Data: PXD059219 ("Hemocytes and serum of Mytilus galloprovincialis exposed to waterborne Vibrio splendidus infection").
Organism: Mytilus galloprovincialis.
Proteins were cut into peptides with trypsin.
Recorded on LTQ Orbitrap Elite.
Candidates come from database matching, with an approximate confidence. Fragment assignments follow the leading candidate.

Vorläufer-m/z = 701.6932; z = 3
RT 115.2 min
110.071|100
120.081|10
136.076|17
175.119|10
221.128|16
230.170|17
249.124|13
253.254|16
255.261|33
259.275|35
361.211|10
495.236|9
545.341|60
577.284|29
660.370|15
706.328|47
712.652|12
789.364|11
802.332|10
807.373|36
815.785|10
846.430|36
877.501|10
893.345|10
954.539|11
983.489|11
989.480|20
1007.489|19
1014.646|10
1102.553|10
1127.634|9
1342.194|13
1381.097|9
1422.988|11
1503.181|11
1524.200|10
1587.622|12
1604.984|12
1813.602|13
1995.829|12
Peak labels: 110.071 is imm H; 545.341 is y5; 706.328 is b4; 846.430 is y8; 807.373 is b5; 577.284 is b3; 989.480 is b7-H2O; 1007.489 is b7; 230.170 is cleaved tag; 660.370 is y6; 983.489 is y9; 789.364 is b5-H2O; 175.119 is y1; 361.211 is b1
Top hit: (+229.16)-MTDETISLHGEN(+0.98)SLIGR
Match probability: 0.99
Runners-up: none
Modified residues: a TMT 6/10/11-plex tag on the N-terminus and deamidation on N12
Precursor mass error: +2.9 ppm
Cleavages seen: 10 of 16
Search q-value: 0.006
Neutral mass: 2102.058 Da